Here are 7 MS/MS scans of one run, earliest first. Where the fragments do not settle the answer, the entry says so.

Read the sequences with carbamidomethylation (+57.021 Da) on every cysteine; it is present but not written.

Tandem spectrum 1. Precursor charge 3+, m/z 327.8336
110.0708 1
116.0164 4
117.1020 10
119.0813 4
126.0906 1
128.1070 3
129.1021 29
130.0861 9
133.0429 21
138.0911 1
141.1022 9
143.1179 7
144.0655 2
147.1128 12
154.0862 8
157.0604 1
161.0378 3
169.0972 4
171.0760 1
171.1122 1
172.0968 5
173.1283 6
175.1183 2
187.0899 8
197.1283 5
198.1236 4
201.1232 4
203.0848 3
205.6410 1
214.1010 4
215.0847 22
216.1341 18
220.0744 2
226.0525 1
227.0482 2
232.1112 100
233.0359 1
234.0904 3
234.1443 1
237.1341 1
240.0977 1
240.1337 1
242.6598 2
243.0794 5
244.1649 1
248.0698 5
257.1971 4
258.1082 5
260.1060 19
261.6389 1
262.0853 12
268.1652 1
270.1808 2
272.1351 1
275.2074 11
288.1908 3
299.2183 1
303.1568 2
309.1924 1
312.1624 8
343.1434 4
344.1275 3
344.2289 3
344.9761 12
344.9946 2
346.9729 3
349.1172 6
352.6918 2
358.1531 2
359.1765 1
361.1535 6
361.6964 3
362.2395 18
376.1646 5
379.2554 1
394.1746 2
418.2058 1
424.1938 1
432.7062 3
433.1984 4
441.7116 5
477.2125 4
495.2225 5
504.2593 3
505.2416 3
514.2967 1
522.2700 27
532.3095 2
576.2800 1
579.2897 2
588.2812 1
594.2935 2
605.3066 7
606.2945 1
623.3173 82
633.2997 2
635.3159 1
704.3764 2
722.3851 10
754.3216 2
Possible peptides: {"VCVTCSKK": "almost certain"}
Explained intensity: 71% | Source protein: Four and a half LIM domains protein 1 (FHL1, Q13642) | Position in protein: 187-194 | Neutral mass: 980.479 Da | Stretches of unproven order: none
Peaks accounted for:
- y1+, 147.11
- y2+, 275.21
- y3+, 362.24
- y4+, 522.27
- y4++, 261.64
- y5+, 623.32
- y5++, 312.16
- y6+, 722.39
- y6++, 361.70
- y7++, 441.71
- b2+, 260.11
- b3+, 359.18
- y1-H2O+, 129.10
- y1-NH3+, 130.09
- y2-H2O+, 257.20
- y3-H2O+, 344.23
- y4-H2O+, 504.26
- y4-NH3+, 505.24
- y5-H2O+, 605.31
- y5-NH3+, 606.29
- y5-H2O++, 303.16
- y6-H2O+, 704.38
- y6-H2O++, 352.69
- y7-H2O++, 432.71
- y7-NH3++, 433.20
- a2+, 232.11
- int VT-CO, 173.13
- int SK-H2O, 198.12
- int VT, 201.12
- int SK, 216.13
- int CS-CO, 220.07
- int TC-CO, 234.09
- int CS, 248.07
- int TC, 262.09
- int CVT-H2O, 343.14
- int TCS, 349.12
- int CSK-H2O, 358.15
- int CVT, 361.15
- int CSK, 376.16
- int TCSK, 477.21
- imm C(cam), 133.04

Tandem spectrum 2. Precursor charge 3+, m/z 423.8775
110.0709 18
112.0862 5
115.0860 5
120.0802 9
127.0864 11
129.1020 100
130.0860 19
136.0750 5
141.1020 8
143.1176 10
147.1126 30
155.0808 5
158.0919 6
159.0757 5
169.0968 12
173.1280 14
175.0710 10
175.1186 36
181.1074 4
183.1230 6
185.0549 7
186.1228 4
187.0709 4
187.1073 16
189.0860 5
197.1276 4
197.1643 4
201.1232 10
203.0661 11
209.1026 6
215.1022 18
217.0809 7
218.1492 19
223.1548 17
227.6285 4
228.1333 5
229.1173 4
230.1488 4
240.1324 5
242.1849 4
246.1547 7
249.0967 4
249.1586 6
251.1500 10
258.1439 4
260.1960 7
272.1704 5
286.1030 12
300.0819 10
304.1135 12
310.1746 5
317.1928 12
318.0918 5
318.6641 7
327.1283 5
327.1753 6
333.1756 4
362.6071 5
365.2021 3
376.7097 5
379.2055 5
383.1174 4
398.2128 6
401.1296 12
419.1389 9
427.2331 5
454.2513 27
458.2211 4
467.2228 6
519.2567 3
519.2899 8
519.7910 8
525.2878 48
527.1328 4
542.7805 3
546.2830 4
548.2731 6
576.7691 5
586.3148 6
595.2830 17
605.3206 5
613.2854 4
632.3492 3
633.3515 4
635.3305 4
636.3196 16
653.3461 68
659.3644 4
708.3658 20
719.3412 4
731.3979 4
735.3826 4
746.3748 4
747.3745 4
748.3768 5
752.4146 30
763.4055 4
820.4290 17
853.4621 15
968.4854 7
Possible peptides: {"VDSDTVQAHAAR": "almost certain"}
Explained intensity: 41% | Source protein: Synaptopodin-2 (SYNPO2, Q9UMS6) | Position in protein: 888-899 | Neutral mass: 1268.611 Da | Stretches of unproven order: V1-D2
Peaks accounted for:
- y1+, 175.12
- y2+, 246.15
- y3+, 317.19
- y4+, 454.25
- y4++, 227.63
- y5+, 525.29
- y6+, 653.35
- y6++, 327.18
- y7+, 752.41
- y7++, 376.71
- y8+, 853.46
- y8++, 427.23
- y9+, 968.49
- b2+, 215.10
- y1-NH3+, 158.09
- y6-NH3+, 636.32
- y6-NH3++, 318.66
- y7-NH3+, 735.38
- y10-H2O++, 519.26
- y11-H2O++, 576.77
- a2+, 187.11
- int SDT-H2O, 286.10
- int DSD-H2O, 300.08
- int SDT, 304.11
- int DSD, 318.09
- int DSDT, 419.14
- imm H, 110.07
- imm R-NH3, 112.09

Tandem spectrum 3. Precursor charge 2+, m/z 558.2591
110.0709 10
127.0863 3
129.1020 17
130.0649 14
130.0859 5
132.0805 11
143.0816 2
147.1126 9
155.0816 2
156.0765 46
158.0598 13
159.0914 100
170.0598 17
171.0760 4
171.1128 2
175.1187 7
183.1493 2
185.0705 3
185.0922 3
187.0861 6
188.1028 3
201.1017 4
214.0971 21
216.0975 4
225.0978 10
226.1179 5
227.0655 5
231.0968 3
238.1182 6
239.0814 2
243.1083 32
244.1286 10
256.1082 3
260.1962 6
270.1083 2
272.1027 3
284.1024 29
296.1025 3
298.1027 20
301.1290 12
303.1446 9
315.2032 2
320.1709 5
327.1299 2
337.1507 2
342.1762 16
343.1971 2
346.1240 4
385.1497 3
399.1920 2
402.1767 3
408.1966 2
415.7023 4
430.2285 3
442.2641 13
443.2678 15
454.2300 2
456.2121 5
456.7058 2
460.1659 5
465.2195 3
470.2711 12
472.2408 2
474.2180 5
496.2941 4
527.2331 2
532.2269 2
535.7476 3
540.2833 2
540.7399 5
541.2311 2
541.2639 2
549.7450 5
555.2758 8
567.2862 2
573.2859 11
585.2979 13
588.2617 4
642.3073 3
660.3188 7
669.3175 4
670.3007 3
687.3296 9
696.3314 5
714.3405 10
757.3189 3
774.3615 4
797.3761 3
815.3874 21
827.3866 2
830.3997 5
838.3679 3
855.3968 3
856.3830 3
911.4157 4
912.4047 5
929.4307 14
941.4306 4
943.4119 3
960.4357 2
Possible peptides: {"WNTEDKVSH": "almost certain"}
Explained intensity: 55% | Neutral mass: 1114.504 Da | Stretches of unproven order: none
Peaks accounted for:
- y1+, 156.08
- y2+, 243.11
- y3+, 342.18
- y4+, 470.27
- y5+, 585.30
- y6+, 714.34
- y7+, 815.39
- y7++, 408.20
- y8+, 929.43
- y8++, 465.22
- b2+, 301.13
- b3+, 402.18
- b8+, 960.44
- y2-H2O+, 225.10
- y5-H2O+, 567.29
- y6-H2O+, 696.33
- y7-H2O+, 797.38
- y7-H2O++, 399.19
- y8-H2O+, 911.42
- y8-NH3+, 912.40
- y8-H2O++, 456.21
- y8-NH3++, 456.71
- b2-NH3+, 284.10
- b3-NH3+, 385.15
- b6-NH3+, 757.32
- b7-H2O+, 855.40
- b7-NH3+, 856.38
- b8-NH3+, 943.41
- precursor-NH3++, 549.75
- int NT-CO, 188.10
- int NT, 216.10
- int TE, 231.10
- int DK, 244.13
- int KVS, 315.20
- int DKV, 343.20
- int TED, 346.12
- int DKVS, 430.23
- int NTED, 460.17
- int EDKV, 472.24
- int TEDK, 474.22
- imm H, 110.07
- imm W, 159.09

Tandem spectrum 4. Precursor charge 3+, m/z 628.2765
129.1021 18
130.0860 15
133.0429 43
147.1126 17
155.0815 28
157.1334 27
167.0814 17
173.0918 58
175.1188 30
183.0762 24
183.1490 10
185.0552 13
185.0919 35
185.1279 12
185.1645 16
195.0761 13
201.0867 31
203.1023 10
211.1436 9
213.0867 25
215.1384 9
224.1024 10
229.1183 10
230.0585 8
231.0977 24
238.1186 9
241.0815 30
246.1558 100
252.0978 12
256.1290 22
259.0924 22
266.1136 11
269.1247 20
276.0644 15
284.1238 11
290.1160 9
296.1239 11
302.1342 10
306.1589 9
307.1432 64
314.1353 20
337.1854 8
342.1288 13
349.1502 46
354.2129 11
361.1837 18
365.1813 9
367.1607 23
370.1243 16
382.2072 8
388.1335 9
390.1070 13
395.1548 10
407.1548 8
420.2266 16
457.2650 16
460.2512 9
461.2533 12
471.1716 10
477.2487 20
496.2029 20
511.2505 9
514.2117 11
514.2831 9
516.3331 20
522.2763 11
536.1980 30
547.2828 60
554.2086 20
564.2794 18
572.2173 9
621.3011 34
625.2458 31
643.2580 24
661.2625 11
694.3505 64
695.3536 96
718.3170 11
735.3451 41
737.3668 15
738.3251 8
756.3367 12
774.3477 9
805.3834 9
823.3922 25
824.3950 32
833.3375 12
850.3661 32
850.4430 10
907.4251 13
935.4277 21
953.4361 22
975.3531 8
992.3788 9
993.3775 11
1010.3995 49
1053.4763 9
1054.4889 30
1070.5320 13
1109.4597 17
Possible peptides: {"EEETTALVCDNGSGLCK": "almost certain"}
Explained intensity: 30% | Source protein: Actin, gamma-enteric smooth muscle (ACTG2, P63267) | Position in protein: 3-19 | Neutral mass: 1881.808 Da | Stretches of unproven order: T4-A6
Peaks accounted for:
- y1+, 147.11
- y2+, 307.14
- y3+, 420.23
- y4+, 477.25
- y5+, 564.28
- y6+, 621.30
- y7+, 735.35
- y8+, 850.37
- y9+, 1010.40
- y10+, 1109.46
- b2+, 259.09
- b3+, 388.13
- b6+, 661.26
- b7+, 774.35
- y1-H2O+, 129.10
- y1-NH3+, 130.09
- y2-NH3+, 290.12
- y7-NH3+, 718.32
- y8-NH3+, 833.34
- y9-H2O+, 992.38
- y9-NH3+, 993.38
- b2-H2O+, 241.08
- b3-H2O+, 370.12
- b4-H2O+, 471.17
- b5-H2O+, 572.22
- b6-H2O+, 643.26
- b7-H2O+, 756.34
- a2+, 231.10
- int CDN, 390.11
- imm C(cam), 133.04

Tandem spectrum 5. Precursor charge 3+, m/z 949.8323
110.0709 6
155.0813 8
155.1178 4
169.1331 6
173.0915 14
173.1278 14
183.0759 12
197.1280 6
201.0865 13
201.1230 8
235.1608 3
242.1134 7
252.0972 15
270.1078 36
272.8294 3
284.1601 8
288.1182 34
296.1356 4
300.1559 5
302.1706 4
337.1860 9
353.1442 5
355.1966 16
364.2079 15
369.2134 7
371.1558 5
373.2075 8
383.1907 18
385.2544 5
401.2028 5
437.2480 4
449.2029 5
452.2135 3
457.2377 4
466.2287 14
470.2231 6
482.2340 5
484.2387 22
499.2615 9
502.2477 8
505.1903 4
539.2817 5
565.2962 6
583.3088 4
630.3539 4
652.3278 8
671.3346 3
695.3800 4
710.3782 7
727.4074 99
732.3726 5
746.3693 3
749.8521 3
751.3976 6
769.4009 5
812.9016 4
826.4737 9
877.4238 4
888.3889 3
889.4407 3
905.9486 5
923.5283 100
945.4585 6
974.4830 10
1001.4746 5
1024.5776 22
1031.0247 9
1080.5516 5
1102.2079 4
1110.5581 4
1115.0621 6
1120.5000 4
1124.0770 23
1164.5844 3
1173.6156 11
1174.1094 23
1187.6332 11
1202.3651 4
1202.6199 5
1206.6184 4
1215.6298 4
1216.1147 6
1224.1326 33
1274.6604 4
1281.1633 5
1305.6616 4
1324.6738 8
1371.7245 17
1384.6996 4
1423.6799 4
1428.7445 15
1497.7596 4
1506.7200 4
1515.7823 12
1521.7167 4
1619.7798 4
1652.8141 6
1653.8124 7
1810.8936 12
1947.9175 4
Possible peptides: {"EASITVSVLHGTHSGPSYTPVPGSTRPI": "almost certain"}
Explained intensity: 76% | Source protein: Basement membrane-specific heparan sulfate proteoglycan core protein (HSPG2, P98160) | Position in protein: 2127-2154 | Neutral mass: 2846.475 Da | Stretches of unproven order: E1-A2, G11-T12, G23-T25, R26-I28
Peaks accounted for:
- y3+, 385.25
- y6+, 630.35
- y7+, 727.41
- y7++, 364.21
- y8+, 826.47
- y9+, 923.53
- y10+, 1024.58
- y11+, 1187.63
- y12+, 1274.66
- y13+, 1371.72
- y14+, 1428.74
- y15+, 1515.78
- y16+, 1652.81
- y18+, 1810.89
- y18++, 905.95
- y19++, 974.48
- y20++, 1031.02
- y21++, 1080.55
- y22++, 1124.08
- y23++, 1173.62
- y24++, 1224.13
- b2+, 201.09
- b3+, 288.12
- b4+, 401.20
- b5+, 502.25
- y7-H2O++, 355.20
- y15-H2O+, 1497.76
- y22-H2O++, 1115.06
- y24-NH3++, 1215.63
- b2-H2O+, 183.08
- b3-H2O+, 270.11
- b4-H2O+, 383.19
- b5-H2O+, 484.24
- b6-H2O+, 583.31
- b8-H2O+, 769.40
- a2+, 173.09
- a4+, 373.21
- int GP, 155.08
- int PV-CO, 169.13
- int SI-CO, 173.13
- int PV, 197.13
- int SI, 201.12
- int SGP, 242.11
- int SIT-H2O, 284.16
- int HGT, 296.14
- int SIT, 302.17
- int SVLH, 437.25
- int PSYT, 449.20
- int PGSTR, 499.26
- int PVPGST, 539.28
- imm H, 110.07
- y23++ iso1, 1174.11
- y16+ iso1, 1653.81

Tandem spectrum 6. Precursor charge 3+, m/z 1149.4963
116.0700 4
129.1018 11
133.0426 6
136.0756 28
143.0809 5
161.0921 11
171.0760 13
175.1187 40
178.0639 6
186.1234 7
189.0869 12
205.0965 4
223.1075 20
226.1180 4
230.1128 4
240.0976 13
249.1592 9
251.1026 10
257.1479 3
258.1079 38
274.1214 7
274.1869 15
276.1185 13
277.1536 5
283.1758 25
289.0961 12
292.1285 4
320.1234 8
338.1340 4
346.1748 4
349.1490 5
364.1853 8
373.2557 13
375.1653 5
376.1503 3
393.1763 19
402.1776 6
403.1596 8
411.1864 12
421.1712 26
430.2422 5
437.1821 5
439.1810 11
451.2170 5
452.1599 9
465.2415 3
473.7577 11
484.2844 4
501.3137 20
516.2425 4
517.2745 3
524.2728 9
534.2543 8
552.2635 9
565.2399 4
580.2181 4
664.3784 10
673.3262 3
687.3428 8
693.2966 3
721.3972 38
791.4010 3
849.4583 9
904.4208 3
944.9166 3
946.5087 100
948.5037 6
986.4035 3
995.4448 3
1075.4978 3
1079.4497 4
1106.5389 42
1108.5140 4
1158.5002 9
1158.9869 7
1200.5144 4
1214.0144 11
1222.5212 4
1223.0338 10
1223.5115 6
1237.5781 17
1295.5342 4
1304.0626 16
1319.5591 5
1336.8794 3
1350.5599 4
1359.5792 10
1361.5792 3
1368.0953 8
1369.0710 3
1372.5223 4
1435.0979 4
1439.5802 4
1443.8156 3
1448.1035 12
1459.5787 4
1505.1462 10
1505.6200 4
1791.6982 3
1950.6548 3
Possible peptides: {"SSYLCQYQCVN(+0.98)EPGKFSCMCPQGYQVVR": "about even", "SSYLCQ(+0.98)YQCVNEPGKFSCMCPQGYQVVR": "less likely", "SSYLCQYQ(+0.98)CVNEPGKFSCMCPQGYQVVR": "less likely", "SSYLCQYQCVNEPGKFSCMCPQGYQVVR via the M+1 peak": "less likely"}
Source protein: EGF-containing fibulin-like extracellular matrix protein 1 (EFEMP1, Q12805) | Position in protein: 301-328 | Neutral mass: 3445.467 Da
Peaks accounted for under the best match:
- y1+, 175.12
- y2+, 274.19
- y3+, 373.26
- y4+, 501.31
- y5+, 664.38
- y6+, 721.40
- y7+, 849.46
- y8+, 946.51
- y8++, 473.76
- y9+, 1106.54
- y10+, 1237.58
- b3+, 338.13
- b4+, 451.22
- y4-NH3+, 484.28
- y8-NH3++, 465.24
- y20-NH3++, 1200.51
- b3-H2O+, 320.12
- int PGK, 283.18
- int SYL-H2O, 346.17
- int QGY, 349.15
- int SYL, 364.19
- int LCQ, 402.18
- int PGKF, 430.24
- int YLC, 437.18
- int CQY, 452.16
- int PGKFS, 517.27
- int YLCQ, 565.24
- int CQYQ, 580.22
- int PQGYQV, 673.33
- imm C(cam), 133.04
- imm Y, 136.08

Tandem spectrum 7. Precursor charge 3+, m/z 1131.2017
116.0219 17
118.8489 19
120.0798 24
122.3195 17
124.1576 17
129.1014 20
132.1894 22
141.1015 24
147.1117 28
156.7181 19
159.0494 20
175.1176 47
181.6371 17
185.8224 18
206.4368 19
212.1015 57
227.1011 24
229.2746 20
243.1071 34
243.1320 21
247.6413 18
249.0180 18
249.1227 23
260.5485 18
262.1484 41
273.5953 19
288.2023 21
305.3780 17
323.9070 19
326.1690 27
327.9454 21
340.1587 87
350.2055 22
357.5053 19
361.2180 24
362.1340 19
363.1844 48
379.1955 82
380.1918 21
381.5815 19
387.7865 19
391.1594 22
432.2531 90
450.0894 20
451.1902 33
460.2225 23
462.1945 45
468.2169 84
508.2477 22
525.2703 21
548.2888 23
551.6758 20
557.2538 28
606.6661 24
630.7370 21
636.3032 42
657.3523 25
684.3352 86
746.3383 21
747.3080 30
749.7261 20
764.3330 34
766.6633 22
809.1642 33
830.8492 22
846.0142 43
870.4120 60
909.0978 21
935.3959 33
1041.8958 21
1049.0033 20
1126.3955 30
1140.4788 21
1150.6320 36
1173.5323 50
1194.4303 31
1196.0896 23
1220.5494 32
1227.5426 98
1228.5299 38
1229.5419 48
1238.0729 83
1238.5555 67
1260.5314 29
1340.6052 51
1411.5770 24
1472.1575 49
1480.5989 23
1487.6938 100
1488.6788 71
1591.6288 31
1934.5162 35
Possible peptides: {"(-17.03)-QAVPAPNQQPEVFCNQIFINNEWHDAVSR": "highly likely"}
Explained intensity: 37% | Source protein: Aldehyde dehydrogenase, mitochondrial (ALDH2, P05091) | Position in protein: 23-51 | Neutral mass: 3390.583 Da | Stretches of unproven order: Q1-P4, A5-Q9, P10-I17, F18-I19, N21-E22, H24-D25
Peaks accounted for:
- y1+, 175.12
- y2+, 262.15
- y3+, 361.22
- y4+, 432.25
- y6+, 684.34
- y7+, 870.41
- y9++, 557.25
- y10+, 1227.54
- y12+, 1487.69
- y20++, 1238.07
- b4+, 379.20
- b25-NH3++, 1472.16
- int PEV, 326.17
- int PNQ, 340.16
- int PAPN, 380.19
- int PNQQ, 468.22
- int PAPNQ, 508.25
- int PAPNQQ, 636.30
- int PEVFCN, 747.31
- imm F, 120.08

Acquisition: Sample origin: Homo sapiens. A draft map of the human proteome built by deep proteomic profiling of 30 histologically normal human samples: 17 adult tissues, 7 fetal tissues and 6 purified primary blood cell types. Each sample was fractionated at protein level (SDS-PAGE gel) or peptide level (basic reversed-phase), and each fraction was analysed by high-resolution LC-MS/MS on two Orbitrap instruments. The spectra were recorded with HCD fragmentation.